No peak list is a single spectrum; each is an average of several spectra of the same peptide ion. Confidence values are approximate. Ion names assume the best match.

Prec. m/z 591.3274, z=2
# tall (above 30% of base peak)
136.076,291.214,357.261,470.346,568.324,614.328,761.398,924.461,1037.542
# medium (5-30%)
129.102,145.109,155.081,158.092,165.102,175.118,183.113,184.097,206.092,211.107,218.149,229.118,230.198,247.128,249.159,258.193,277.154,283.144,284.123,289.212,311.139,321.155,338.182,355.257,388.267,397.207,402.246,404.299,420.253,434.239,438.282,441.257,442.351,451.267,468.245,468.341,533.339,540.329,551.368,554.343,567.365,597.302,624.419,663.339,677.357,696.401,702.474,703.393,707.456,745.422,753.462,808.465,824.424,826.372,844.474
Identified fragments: 924.461 y6; 136.076 imm. Y; 761.398 y5; 614.328 y4; 568.324 b3; 145.109 tag ion; 540.329 a3; 258.193 b1; 451.267 y3; 338.182 y2; 158.092 y1-NH3; 434.239 y3-NH3; 321.155 y2-NH3; 230.198 a1; 175.118 y1; 597.302 y4-NH3; 844.474 b5
Best candidate: (+144.10)-LYFYLYR
Est. probability: 99%
Other contenders: none in contention
PTMs: an iTRAQ 4-plex tag on the N-terminus; Theoretical neutral mass: 1180.6403 Da; Matched intensity: 40%; Bonds covered: 6 of 6; Order not shown by the fragments: none

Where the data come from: The sample comes from Plasmodium falciparum. Note that fragmentation was by HCD.